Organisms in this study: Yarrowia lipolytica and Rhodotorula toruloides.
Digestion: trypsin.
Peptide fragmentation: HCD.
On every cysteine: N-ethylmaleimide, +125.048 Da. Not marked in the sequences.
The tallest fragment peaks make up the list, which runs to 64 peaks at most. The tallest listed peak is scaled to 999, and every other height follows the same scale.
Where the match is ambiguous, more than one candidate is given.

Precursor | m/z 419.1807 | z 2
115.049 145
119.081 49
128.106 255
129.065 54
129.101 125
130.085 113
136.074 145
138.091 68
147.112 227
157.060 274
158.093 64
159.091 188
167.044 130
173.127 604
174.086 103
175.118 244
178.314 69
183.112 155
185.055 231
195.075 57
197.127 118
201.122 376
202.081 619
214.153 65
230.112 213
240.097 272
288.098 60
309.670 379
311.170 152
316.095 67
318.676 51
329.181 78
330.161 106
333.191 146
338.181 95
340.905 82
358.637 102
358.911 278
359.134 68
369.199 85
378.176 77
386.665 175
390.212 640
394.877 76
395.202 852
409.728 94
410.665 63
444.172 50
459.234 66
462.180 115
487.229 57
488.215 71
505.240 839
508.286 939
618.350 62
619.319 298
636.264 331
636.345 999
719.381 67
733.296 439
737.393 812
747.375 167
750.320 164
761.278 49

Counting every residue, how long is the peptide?
The peptide has 7 residues.

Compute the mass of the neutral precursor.
836.347 Da, found by subtracting 1.00728 from the m/z and multiplying the difference by 2.

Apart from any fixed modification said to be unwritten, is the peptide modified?
No modifications to list.

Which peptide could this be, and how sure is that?
SNMDGWK
Confidence in the match: 99%

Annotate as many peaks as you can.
{"y1-H2O": 129.101, "y1-NH3": 130.085, "y1": 147.112, "immonium W": 159.091, "a2": 174.086, "b2-NH3": 185.055, "b2": 202.081, "b3-NH3": 316.095, "y2": 333.191, "internal DGW": 359.134, "y3": 390.212, "prec-NH3(2+)": 410.665, "y4-H2O": 487.229, "y4-NH3": 488.215, "y4": 505.240, "y6-NH3": 733.296, "y6": 750.320}
Apparently also in the isolation window: VTQLGYR [z=2] - y1 175.118, b2 201.122, b3 329.181, y2 338.181, y3 395.202, y4 508.286, y5 636.345, y6 737.393